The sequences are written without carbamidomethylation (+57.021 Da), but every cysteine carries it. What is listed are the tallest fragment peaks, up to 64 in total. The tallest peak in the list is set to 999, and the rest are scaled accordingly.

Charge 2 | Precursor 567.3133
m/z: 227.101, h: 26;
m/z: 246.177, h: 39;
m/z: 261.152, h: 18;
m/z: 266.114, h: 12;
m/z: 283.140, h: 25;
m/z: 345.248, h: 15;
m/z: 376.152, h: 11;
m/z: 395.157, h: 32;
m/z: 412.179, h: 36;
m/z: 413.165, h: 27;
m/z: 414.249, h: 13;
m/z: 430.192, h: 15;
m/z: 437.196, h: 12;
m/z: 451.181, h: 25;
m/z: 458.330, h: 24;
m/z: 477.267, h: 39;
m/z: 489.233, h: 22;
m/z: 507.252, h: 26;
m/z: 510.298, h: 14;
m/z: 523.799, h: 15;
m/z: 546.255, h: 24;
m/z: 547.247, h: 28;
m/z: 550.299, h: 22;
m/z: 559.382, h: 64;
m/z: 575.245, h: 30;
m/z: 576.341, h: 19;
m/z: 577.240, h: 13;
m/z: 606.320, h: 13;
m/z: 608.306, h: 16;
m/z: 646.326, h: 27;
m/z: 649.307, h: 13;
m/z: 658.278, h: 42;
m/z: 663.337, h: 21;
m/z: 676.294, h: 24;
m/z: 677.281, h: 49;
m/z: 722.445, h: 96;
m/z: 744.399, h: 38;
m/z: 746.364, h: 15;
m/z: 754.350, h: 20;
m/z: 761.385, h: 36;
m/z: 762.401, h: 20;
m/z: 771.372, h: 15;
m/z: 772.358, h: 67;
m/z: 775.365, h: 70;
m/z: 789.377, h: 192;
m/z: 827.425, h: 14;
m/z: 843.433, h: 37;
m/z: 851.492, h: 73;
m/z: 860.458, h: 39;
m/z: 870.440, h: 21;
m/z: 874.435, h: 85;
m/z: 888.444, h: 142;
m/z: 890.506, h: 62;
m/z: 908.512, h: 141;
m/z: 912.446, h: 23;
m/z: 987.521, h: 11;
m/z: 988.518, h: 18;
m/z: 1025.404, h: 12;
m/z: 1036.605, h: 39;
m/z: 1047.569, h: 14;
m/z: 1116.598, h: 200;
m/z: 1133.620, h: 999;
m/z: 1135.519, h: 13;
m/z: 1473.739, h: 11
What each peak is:
| m/z | ion |
|---|---|
| 246.177 | y2 +VK |
| 345.248 | y3 +V |
| 458.330 | y4 +L |
| 559.382 | y5 +T |
| 722.445 | y6 +Y |
| 851.492 | y7 +E |
| 908.512 | y8 +G |
| 1036.605 | y9 +K |
| 283.140 | b3 +D[Dehydrated]KG |
| 412.179 | b4 +E |
| 575.245 | b5 +Y |
| 676.294 | b6 +T |
| 789.377 | b7 +L |
| 888.444 | b8 +V |
| 987.521 | b9 +V |
| 890.506 | y8-H2O |
| 510.298 | y9-NH3^2+ |
| 266.114 | b3-NH3 |
| 395.157 | b4-NH3 |
| 658.278 | b6-H2O |
| 771.372 | b7-H2O |
| 772.358 | b7-NH3 |
| 870.440 | b8-H2O |
| 547.247 | a5 |
| 761.385 | a7 |
| 1133.620 | prec |
| 451.181 | internal-GEYT |
| 477.267 | internal-YTLV |
Peptide call: D[Dehydrated]KGEYTLVVK
Estimated confidence: probable
Competing matches: none
Modified residues: dehydration on D1 | Formula: C52H84N12O16 | Calculated monoisotopic mass: 1132.6128 Da | Precursor mass error: -0.7 ppm | Cleavages seen: 9 of 9 | Source protein: Filamin-A (FLNA, P21333) | Taxon: Homo sapiens | Order not shown by the fragments: none

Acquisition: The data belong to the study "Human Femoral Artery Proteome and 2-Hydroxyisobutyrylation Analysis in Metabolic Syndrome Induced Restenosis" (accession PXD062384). In terms of species, the sample is from Homo sapiens. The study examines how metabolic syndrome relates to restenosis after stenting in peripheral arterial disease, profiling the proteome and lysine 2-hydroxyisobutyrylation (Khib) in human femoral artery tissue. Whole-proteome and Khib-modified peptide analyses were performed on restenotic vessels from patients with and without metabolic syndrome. Proteins were proteolysed with trypsin. The mass spectrometer used for acquisition was timsTOF Pro. The peak lists were processed by MaxQuant, which moves fragments of known charge to their 1+ m/z.